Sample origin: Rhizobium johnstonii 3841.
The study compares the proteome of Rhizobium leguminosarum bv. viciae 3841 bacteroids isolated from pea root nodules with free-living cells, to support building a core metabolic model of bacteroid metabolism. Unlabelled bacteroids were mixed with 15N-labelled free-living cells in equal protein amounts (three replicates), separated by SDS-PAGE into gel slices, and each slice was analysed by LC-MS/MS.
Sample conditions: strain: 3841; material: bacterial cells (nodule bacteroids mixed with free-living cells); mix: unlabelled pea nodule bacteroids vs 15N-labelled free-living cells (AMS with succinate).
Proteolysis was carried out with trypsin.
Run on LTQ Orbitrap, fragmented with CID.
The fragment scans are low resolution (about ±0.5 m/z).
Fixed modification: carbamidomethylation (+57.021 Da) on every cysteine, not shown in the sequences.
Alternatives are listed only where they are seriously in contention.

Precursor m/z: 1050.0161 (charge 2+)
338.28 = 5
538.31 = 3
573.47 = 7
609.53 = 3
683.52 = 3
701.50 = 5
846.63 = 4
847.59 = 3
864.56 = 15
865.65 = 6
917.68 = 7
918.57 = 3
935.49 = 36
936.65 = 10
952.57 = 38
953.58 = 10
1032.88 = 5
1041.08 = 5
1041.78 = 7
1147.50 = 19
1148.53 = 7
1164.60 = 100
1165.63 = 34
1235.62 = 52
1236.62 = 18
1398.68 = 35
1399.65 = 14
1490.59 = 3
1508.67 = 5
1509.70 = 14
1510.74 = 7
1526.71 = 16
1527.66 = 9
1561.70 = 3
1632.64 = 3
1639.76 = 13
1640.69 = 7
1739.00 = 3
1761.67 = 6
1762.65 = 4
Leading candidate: KMTVIQYAPDSQQAAEYR (prob. 0.99)
Precursor mass error: +1.1 ppm | Precursor neutral mass: 2098.018 Da | Order not shown by the fragments: K1-T3, P9-D10, S11-Q13, Y17-R18
Assigned peaks:
338.28 y2
538.31 y4
573.47 b5
683.52 b6-18
701.50 b6
846.63 b7-18
864.56 b7
917.68 b8-18
935.49 b8
936.65 b8 M+1
952.57 y8
953.58 y8 M+1
1041.08 precursor-18(2+)
1147.50 b10 or y10-17
1164.60 y10
1165.63 y10 M+1
1235.62 y11
1236.62 y11 M+1
1398.68 y12
1399.65 y12 M+1
1490.59 b13
1508.67 y13-18
1509.70 y13-17
1510.74 y13-17 M+1
1526.71 y13
1527.66 y13 M+1
1561.70 b14
1632.64 b15
1639.76 y14
1640.69 y14 M+1
1739.00 y15
1761.67 b16
1762.65 b16 M+1